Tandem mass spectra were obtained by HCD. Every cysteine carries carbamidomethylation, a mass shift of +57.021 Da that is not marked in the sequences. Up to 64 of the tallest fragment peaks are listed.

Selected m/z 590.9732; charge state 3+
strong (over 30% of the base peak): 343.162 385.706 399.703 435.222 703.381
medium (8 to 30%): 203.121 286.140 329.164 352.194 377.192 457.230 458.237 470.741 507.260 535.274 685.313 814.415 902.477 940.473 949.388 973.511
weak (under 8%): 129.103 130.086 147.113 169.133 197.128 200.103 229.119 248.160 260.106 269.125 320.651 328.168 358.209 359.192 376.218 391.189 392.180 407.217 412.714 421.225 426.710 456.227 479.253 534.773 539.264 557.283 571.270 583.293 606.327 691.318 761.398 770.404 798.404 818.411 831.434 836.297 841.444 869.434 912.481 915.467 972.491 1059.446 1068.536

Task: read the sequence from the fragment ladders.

The precursor is at m/z 590.9732, its charge is 3+, and its neutral mass is 1769.898 Da.

For the y series, read from the C-terminus and start from water plus a proton (19.018):
y1 147.113: +128.095 = K
y2 248.160: +101.047 = T
y3 376.218: +128.058 = Q
y4 507.260: +131.042 = M
y5 606.327: +99.067 = V
y6 703.381: +97.054 = P
y7 831.434: +128.053 = Q
y8 902.477: +71.043 = A
y9 973.511: +71.034 = A
MH+ - last y ion: 797.39 = a stretch of undetermined residues

For the b series, read from the N-terminus and start from a proton (1.007):
b(n) 457.230: +456.223 = a stretch of undetermined residues
b(n) 571.270: +114.040 = N
b(n) 685.313: +114.043 = N
b(n) 798.404: +113.091 = L/I
b(n) 869.434: +71.030 = A
b(n) 940.473: +71.039 = A
b(n) 1068.536: +128.063 = Q

Sequence with mass gaps: [456.223]NNLAAQPVMQTK. L stands for leucine or isoleucine, which have the same mass.

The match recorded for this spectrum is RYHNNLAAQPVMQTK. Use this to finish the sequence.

456.223: RYH, 456.223 by calculation
Its calculated mass is 1769.900 Da, and the precursor gives 1769.898.

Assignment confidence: very strong, 99%
Fragment annotation: y1+ at 147.113 | y2+ at 248.160 | y3+ at 376.218 | y4+ at 507.260 | y5+ at 606.327 | y6+ at 703.381 | y6++ at 352.194 | y7+ at 831.434 | y8+ at 902.477 | y9+ at 973.511 | b3+ at 457.230 | b3++ at 229.119 | b4+ at 571.270 | b4++ at 286.140 | b5+ at 685.313 | b5++ at 343.162 | b6+ at 798.404 | b6++ at 399.703 | b7+ at 869.434 | b7++ at 435.222 | b8+ at 940.473 | b8++ at 470.741 | b9+ at 1068.536 | b9++ at 534.773 | b10++ at 583.293 | y1-H2O+ at 129.103 | y1-NH3+ at 130.086 | y3-H2O+ at 358.209 | y3-NH3+ at 359.192 | y7-NH3+ at 814.415 | y7-H2O++ at 407.217 | b6-NH3++ at 391.189 | b7-NH3++ at 426.710 | a6+ at 770.404 | a7+ at 841.444 | a8+ at 912.481 | internal PV-CO at 169.133 | internal PV at 197.128 | internal AQ at 200.103 | internal MQ at 260.106 | internal PVM at 328.168 | internal QPVM at 456.227